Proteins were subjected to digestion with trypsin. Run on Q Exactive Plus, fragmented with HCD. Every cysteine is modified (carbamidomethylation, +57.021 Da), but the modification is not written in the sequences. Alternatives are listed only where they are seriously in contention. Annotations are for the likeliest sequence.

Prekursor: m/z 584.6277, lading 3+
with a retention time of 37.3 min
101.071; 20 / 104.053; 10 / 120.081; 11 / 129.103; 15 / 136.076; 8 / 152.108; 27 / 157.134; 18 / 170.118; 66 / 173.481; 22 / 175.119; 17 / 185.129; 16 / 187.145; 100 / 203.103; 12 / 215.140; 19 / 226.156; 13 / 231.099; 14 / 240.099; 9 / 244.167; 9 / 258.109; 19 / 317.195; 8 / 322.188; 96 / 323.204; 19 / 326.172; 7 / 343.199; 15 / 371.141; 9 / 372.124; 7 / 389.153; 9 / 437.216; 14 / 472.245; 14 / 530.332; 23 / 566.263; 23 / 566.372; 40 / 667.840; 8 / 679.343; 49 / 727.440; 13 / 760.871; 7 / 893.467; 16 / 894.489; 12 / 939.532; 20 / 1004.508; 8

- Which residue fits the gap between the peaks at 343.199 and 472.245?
  A difference of 129.046 is observed; it matches glutamate (E), residue mass 129.043.

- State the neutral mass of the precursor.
  It comes to 1750.861 Da, via (m/z − 1.00728) × 3.

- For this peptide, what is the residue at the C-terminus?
  It is arginine (R).

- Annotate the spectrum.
  175.119: y1 +R | 322.188: y2 +F | 437.216: y3 +D | 566.263: y4 +E | 679.343: y5 +L | 893.467: y6 +K(+86.04) | 215.140: b2 +TI | 343.199: b3 +Q | 472.245: b4 +E | 1004.508: y7-NH3 | 326.172: b3-NH3 | 187.145: a2 | 240.099: QE-H2O internal | 258.109: QE internal | 371.141: QEM-H2O internal | 389.153: QEM internal | 101.071: imm(Q) | 104.053: imm(M) | 120.081: imm(F)

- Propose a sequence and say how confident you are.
  TIQEMQQK(+86.04)LEDFR, fairly high

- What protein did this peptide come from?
  Alpha-actinin-4 (Actn4, P57780), residues 325 to 337.